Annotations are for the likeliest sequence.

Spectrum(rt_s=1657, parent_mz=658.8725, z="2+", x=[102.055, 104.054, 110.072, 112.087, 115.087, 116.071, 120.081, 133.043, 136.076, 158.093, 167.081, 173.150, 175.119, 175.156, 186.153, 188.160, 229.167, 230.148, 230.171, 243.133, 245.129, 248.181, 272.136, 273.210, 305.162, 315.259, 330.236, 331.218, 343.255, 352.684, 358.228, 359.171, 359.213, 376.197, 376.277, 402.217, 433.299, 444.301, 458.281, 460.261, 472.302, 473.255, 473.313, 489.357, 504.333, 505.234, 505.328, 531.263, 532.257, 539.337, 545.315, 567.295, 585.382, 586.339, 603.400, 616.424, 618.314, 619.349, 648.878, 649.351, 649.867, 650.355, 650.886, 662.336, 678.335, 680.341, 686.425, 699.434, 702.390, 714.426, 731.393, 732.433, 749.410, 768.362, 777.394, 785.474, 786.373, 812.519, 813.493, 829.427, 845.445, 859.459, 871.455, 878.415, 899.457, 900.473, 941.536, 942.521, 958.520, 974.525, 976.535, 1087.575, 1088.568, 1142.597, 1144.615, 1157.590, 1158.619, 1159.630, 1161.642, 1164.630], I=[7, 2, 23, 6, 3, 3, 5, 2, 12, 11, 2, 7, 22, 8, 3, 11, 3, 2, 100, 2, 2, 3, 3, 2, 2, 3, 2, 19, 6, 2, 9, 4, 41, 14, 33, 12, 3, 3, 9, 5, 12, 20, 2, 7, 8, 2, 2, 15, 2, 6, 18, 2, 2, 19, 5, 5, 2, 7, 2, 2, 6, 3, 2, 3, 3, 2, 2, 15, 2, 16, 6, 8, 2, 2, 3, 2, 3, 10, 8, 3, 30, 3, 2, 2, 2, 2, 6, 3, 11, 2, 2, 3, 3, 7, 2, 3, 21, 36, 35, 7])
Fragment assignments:
- 175.119: y1 +R
- 505.234: y4 +NSE
- 618.314: y5 +L
- 731.393: y6 +L
- 958.520: y8 +NL
- 359.213: b1 +[TMT6plex]-E
- 473.255: b2 +N
- 586.339: b3 +L
- 699.434: b4 +L
- 812.519: b5 +L
- 158.093: y1-NH3
- 331.218: a1
- 649.867: parent-H2O²⁺
- 650.355: parent-NH3²⁺
- 102.055: imm. E
- 112.087: imm. R-NH3
- 230.171: intact tag
Likeliest peptide: [TMT6plex]-ENLLLNSER
Assignment confidence: 95%
Other candidates: none found
Mods: a TMT 6/10/11-plex tag on the N-terminus; Calculated monoisotopic mass: 1315.7299 Da; Share of listed intensity explained: 36%; Bond coverage: 6 of 8; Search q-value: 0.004; Organism: Homo sapiens; Measured neutral mass: 1315.730 Da; Order taken from the database: N6-E8

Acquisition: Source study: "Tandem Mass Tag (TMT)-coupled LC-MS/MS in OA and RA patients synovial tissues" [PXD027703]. Species sampled: Homo sapiens. The sample: run type: fraction series; material: synovial tissue; mixed groups: rheumatoid arthritis pools and osteoarthritis pools; extract: high pH reversed-phase peptide fraction. The digest was prepared with trypsin. The spectra come from Q Exactive, and fragmentation was by HCD.